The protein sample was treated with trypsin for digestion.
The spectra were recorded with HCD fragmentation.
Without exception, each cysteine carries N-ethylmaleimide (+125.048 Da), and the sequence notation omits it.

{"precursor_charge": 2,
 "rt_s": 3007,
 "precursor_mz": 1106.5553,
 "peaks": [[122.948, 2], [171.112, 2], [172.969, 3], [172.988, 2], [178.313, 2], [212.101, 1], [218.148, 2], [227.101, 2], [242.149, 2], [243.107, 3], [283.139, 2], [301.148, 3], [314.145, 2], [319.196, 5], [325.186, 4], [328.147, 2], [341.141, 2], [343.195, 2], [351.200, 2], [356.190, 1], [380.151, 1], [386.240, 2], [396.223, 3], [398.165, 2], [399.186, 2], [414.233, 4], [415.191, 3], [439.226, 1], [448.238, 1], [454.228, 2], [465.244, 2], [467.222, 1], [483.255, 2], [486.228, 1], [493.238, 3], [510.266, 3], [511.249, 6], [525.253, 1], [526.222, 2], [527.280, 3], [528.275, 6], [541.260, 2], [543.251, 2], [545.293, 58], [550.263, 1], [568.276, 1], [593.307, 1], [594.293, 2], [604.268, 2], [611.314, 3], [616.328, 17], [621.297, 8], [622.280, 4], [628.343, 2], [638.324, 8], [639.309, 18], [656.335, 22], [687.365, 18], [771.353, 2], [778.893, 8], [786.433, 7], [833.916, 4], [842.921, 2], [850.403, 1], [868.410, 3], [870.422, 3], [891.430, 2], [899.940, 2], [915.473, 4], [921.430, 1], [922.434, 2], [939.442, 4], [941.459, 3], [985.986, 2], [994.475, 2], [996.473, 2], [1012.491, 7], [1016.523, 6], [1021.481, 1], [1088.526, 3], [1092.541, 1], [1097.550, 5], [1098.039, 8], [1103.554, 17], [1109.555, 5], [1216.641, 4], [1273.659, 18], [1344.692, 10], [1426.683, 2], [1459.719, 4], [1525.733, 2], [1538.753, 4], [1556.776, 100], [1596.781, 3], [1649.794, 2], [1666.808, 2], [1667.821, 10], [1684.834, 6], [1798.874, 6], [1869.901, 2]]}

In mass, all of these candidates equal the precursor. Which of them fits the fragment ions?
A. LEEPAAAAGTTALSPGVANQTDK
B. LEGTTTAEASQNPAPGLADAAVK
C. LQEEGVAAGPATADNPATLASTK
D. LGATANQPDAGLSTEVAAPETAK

Answer: D
Matching the b and y ions to the spectrum gives 3 for A, 2 for B, 5 for C and 36 for D.

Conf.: 0.99
Peak labels: b(2) (171.112), y(2) (218.148), internal PE (227.101), b(3) (242.149), internal NQ (243.107), internal GATA (301.148), internal ANQ (314.145), y(3) (319.196), b(4)-H2O (325.186), internal PET (328.147), internal QPD (341.141), b(4) (343.195), a(5) (386.240), b(5)-H2O (396.223), internal APET (399.186), b(5) (414.233), internal TANQ (415.191), y(4) (448.238), internal PDAGL (454.228), b(6)-H2O (510.266), b(6)-NH3 (511.249), y(5)-H2O (527.280), b(6) (528.275), internal PDAGLS (541.260), y(5) (545.293), y(6) (616.328), a(7) (628.343), b(7)-H2O (638.324), b(7)-NH3 (639.309), b(7) (656.335), y(7) (687.365), y(16)++ (778.893), y(8) (786.433), y(17)-H2O++ (833.916), y(17)++ (842.921), b(9)-H2O (850.403), b(9) (868.410), y(18)-NH3++ (891.430), y(18)++ (899.940), y(9) (915.473), b(10)-H2O (921.430), b(10)-NH3 (922.434), b(10) (939.442), y(20)++ (985.986), b(11) (996.473), y(21)-H2O++ (1012.491), y(10) (1016.523), b(12)-NH3 (1092.541), precursor-H2O++ (1097.550), precursor-NH3++ (1098.039), y(11) (1103.554), b(12) (1109.555), y(12) (1216.641), y(13) (1273.659), y(14) (1344.692), b(15) (1426.683), y(15) (1459.719), b(16) (1525.733), y(16)-H2O (1538.753), y(16) (1556.776), b(17) (1596.781), b(18)-H2O (1649.794), y(17)-H2O (1666.808), b(18) (1667.821), y(17) (1684.834), y(18) (1798.874), y(19) (1869.901)